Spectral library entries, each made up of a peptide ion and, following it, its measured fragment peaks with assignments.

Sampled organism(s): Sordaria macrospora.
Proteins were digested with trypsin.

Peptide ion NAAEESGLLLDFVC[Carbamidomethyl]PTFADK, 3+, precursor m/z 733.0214
MZ=158.0922|INT=11 (a2);MZ=186.0869|INT=16 (b2);MZ=187.1071|INT=5;MZ=199.1069|INT=4 (int(PT));MZ=199.1807|INT=6 (int(LL-CO))
MZ=215.1023|INT=8;MZ=219.1489|INT=6;MZ=227.1758|INT=2 (int(LL));MZ=229.1162|INT=6 (int(LD));MZ=235.1077|INT=11 (int(DF-CO))
MZ=244.0927|INT=8;MZ=257.1243|INT=7 (b3);MZ=260.1059|INT=5 (int(VC[Carbamidomethyl]));MZ=262.1409|INT=8 (y2);MZ=263.1030|INT=7 (int(DF))
MZ=276.1331|INT=6;MZ=286.1390|INT=4;MZ=301.8402|INT=3;MZ=328.1652|INT=3;MZ=333.1760|INT=9 (y3)
MZ=341.1268|INT=2 (int(C[Carbamidomethyl]PT-H2O));MZ=342.2009|INT=9 (int(LLD));MZ=343.1614|INT=3;MZ=359.1364|INT=4 (int(C[Carbamidomethyl]PT));MZ=362.1714|INT=3 (int(DFV))
MZ=376.1843|INT=3 (int(LDF));MZ=386.1643|INT=5 (b4);MZ=391.1612|INT=11;MZ=417.2113|INT=4 (int(PTFA));MZ=458.1902|INT=5
MZ=480.2457|INT=15 (y4);MZ=488.1930|INT=4;MZ=506.2012|INT=5;MZ=515.2072|INT=3 (b5);MZ=519.2170|INT=3
MZ=532.2418|INT=12 (int(PTFAD));MZ=577.2454|INT=6;MZ=581.2949|INT=6 (y5);MZ=599.3356|INT=3;MZ=605.2567|INT=2
MZ=641.2495|INT=2 (b7-H2O);MZ=642.2377|INT=6 (b7-NH3);MZ=659.2623|INT=9 (b7);MZ=678.3447|INT=83 (y6);MZ=692.2704|INT=6
MZ=693.2643|INT=2;MZ=725.3249|INT=5;MZ=737.3090|INT=4;MZ=744.3453|INT=5;MZ=754.3302|INT=7 (b8-H2O)
MZ=755.3248|INT=12 (b8-NH3);MZ=756.3134|INT=2;MZ=772.3478|INT=32 (b8);MZ=820.3632|INT=6 (y7-H2O);MZ=821.3523|INT=15 (y7-NH3)
MZ=838.3746|INT=100 (y7);MZ=868.4138|INT=9 (b9-NH3);MZ=885.4315|INT=20 (b9);MZ=937.4457|INT=35 (y8);MZ=1084.5028|INT=22 (y9)
MZ=1113.5352|INT=16 (b11);MZ=1199.5430|INT=44 (y10);MZ=1312.6141|INT=15 (y11);MZ=1426.7019|INT=2
Reliability: 0.99

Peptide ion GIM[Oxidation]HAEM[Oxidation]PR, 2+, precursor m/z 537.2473
MZ=82.8936|INT=7;MZ=86.0967|INT=7 (imm L/I);MZ=91.2132|INT=8;MZ=100.8028|INT=6;MZ=100.9119|INT=6
MZ=110.0712|INT=31 (imm H);MZ=126.4104|INT=10;MZ=126.4245|INT=7;MZ=126.4329|INT=7;MZ=126.4417|INT=6
MZ=126.4512|INT=9;MZ=143.1178|INT=82 (a2);MZ=169.7608|INT=8;MZ=171.1123|INT=65 (b2);MZ=198.3229|INT=8
MZ=198.3395|INT=10;MZ=221.1032|INT=19;MZ=255.1436|INT=9 (y2-NH3);MZ=272.1711|INT=15 (y2);MZ=299.0578|INT=9
MZ=378.6754|INT=32 (y6^2+);MZ=420.1895|INT=56;MZ=445.5526|INT=9;MZ=452.1922|INT=16 (y7^2+);MZ=467.7228|INT=9
MZ=473.2450|INT=34;MZ=484.2451|INT=36;MZ=505.2458|INT=92 (precursor-CH4SO^2+);MZ=526.2434|INT=16 (b5);MZ=548.2445|INT=45 (y4)
MZ=555.2893|INT=71 (y5-CH4SO);MZ=619.2857|INT=100 (y5);MZ=692.3451|INT=70 (y6-CH4SO);MZ=756.3470|INT=76 (y6);MZ=839.3813|INT=14 (y7-CH4SO)
MZ=847.9066|INT=11
Reliability: 0.99

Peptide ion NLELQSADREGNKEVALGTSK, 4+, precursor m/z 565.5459
MZ=155.1179|INT=14;MZ=183.1129|INT=22;MZ=197.1289|INT=14;MZ=200.1397|INT=100 (a2);MZ=201.1233|INT=7
MZ=211.1082|INT=9 (b2-NH3);MZ=215.1391|INT=32 (int(LE-CO));MZ=218.1502|INT=10;MZ=225.1235|INT=13 (int(LE-H2O));MZ=228.1342|INT=26 (b2)
MZ=234.1454|INT=12 (y2);MZ=242.1502|INT=10 (int(LQ));MZ=243.1331|INT=11 (int(LE));MZ=244.0927|INT=10;MZ=298.1406|INT=4
MZ=323.1238|INT=11;MZ=335.1934|INT=5 (y3);MZ=340.1509|INT=4 (b3-NH3);MZ=353.1812|INT=8;MZ=357.1780|INT=11 (b3)
MZ=366.2021|INT=7;MZ=374.2032|INT=4 (y4-H2O);MZ=392.2129|INT=24 (y4);MZ=480.2462|INT=10;MZ=487.2903|INT=4 (y5-H2O)
MZ=505.2986|INT=18 (y5);MZ=554.9551|INT=4;MZ=576.3367|INT=31 (y6);MZ=579.3136|INT=4;MZ=672.3477|INT=13
MZ=675.4066|INT=33 (y7);MZ=678.3484|INT=9;MZ=680.3571|INT=4;MZ=717.3399|INT=6;MZ=720.3370|INT=4
MZ=771.3668|INT=4;MZ=788.4104|INT=6;MZ=794.3987|INT=5;MZ=804.4479|INT=28 (y8);MZ=822.4105|INT=5
MZ=822.9241|INT=7;MZ=831.9271|INT=12;MZ=858.3984|INT=10;MZ=895.9603|INT=11;MZ=932.5395|INT=5 (y9)
MZ=944.5125|INT=6;MZ=969.4382|INT=7;MZ=987.4504|INT=4;MZ=1022.0136|INT=4;MZ=1031.5396|INT=4
MZ=1082.4890|INT=5;MZ=1100.5073|INT=4;MZ=1228.5869|INT=5;MZ=1339.6123|INT=6;MZ=1357.6372|INT=4
MZ=1388.7491|INT=13 (y13);MZ=1503.7701|INT=7 (y14);MZ=1574.8099|INT=15 (y15);MZ=1661.8434|INT=95 (y16);MZ=1772.8888|INT=56 (y17-NH3)
MZ=1789.9097|INT=23 (y17);MZ=1902.9922|INT=16 (y18);MZ=1997.0010|INT=4;MZ=2156.0967|INT=6
Reliability: 0.99

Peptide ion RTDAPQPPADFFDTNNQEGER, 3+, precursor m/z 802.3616
MZ=175.1188|INT=5 (y1);MZ=186.1233|INT=4;MZ=226.1185|INT=2 (int(PQ));MZ=235.1068|INT=2 (int(DF-CO));MZ=263.1024|INT=2 (int(DF))
MZ=266.1499|INT=3 (int(PPA));MZ=284.1239|INT=3 (int(DAP));MZ=361.1826|INT=10 (y3);MZ=373.1826|INT=9 (b3);MZ=381.1761|INT=22 (int(PPAD))
MZ=444.2190|INT=15 (b4);MZ=490.2241|INT=6 (y4);MZ=500.2526|INT=3;MZ=528.2461|INT=4 (int(PPADF));MZ=541.2721|INT=3 (b5)
MZ=558.2985|INT=6;MZ=618.2819|INT=5 (y5);MZ=624.3103|INT=2;MZ=641.3362|INT=21 (a6);MZ=647.3160|INT=2
MZ=652.3070|INT=2 (b6-NH3);MZ=669.3301|INT=100 (b6);MZ=715.2949|INT=2 (y6-NH3);MZ=732.3264|INT=10 (y6);MZ=766.3813|INT=2 (b7)
MZ=790.3387|INT=9;MZ=829.3473|INT=2 (y7-NH3);MZ=846.3665|INT=12 (y7);MZ=867.4401|INT=2;MZ=869.3776|INT=13
MZ=906.4763|INT=1 (a9);MZ=930.3910|INT=4 (y8-NH3);MZ=934.4731|INT=4 (b9);MZ=947.4165|INT=22 (y8);MZ=1005.4294|INT=2
MZ=1032.4677|INT=3 (b10-NH3);MZ=1044.4373|INT=3 (y9-H2O);MZ=1045.4191|INT=7 (y9-NH3);MZ=1049.4995|INT=27 (b10);MZ=1062.4426|INT=29 (y9)
MZ=1096.5315|INT=2;MZ=1097.0199|INT=4;MZ=1191.4940|INT=2 (y10-H2O);MZ=1192.4971|INT=2 (y10-H2O isotope);MZ=1196.5671|INT=15 (b11)
MZ=1209.5107|INT=18 (y10);MZ=1316.6255|INT=1;MZ=1339.5574|INT=3 (y11-NH3);MZ=1343.6342|INT=4 (b12);MZ=1356.5896|INT=5 (y11)
MZ=1454.5695|INT=2 (y12-NH3);MZ=1458.6650|INT=2 (b13);MZ=1459.6812|INT=3;MZ=1471.5946|INT=3 (y12);MZ=1472.6077|INT=4 (y12 isotope)
MZ=1542.6384|INT=4 (y13);MZ=1622.6826|INT=2 (y14-NH3);MZ=1623.6621|INT=1;MZ=1639.6967|INT=8 (y14);MZ=1701.7104|INT=3
MZ=1718.7308|INT=5 (y15-H2O);MZ=1719.7223|INT=12 (y15-NH3);MZ=1736.7444|INT=38 (y15);MZ=1848.8933|INT=2
Reliability: 0.99

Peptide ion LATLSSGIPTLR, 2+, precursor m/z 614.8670
MZ=86.0968|INT=20 (imm L/I);MZ=86.5757|INT=1;MZ=157.1336|INT=11 (a2);MZ=169.1338|INT=2;MZ=173.0922|INT=3 (int(AT))
MZ=175.1190|INT=5 (y1);MZ=185.1286|INT=17 (b2);MZ=187.1440|INT=19 (int(TL-CO));MZ=197.1288|INT=1 (int(TL-H2O));MZ=201.1245|INT=1 (int(LS))
MZ=215.1391|INT=8 (int(TL));MZ=240.1708|INT=3;MZ=241.1549|INT=3;MZ=244.1085|INT=1;MZ=268.1654|INT=20 (b3-H2O)
MZ=284.1605|INT=2 (int(TLS-H2O));MZ=286.1760|INT=22 (b3);MZ=302.1728|INT=1 (int(TLS));MZ=353.2548|INT=9;MZ=355.1972|INT=3 (int(SGIP))
MZ=371.2642|INT=2;MZ=373.2073|INT=1 (int(ATLS));MZ=381.2501|INT=5 (b4-H2O);MZ=468.2851|INT=3 (b5-H2O);MZ=469.2764|INT=7 (y4-NH3)
MZ=486.3036|INT=36 (y4);MZ=513.7999|INT=2 (y10-H2O^2+);MZ=599.3868|INT=5 (y5);MZ=612.3317|INT=1 (b7-H2O);MZ=656.4078|INT=25 (y6)
MZ=725.4221|INT=1 (b8-H2O);MZ=743.4405|INT=36;MZ=744.4334|INT=1;MZ=794.4478|INT=4;MZ=812.4577|INT=3 (y8-H2O)
MZ=830.4736|INT=100 (y8);MZ=925.5353|INT=1;MZ=943.5553|INT=22 (y9);MZ=1044.6000|INT=14 (y10);MZ=1115.6294|INT=4
Reliability: 0.99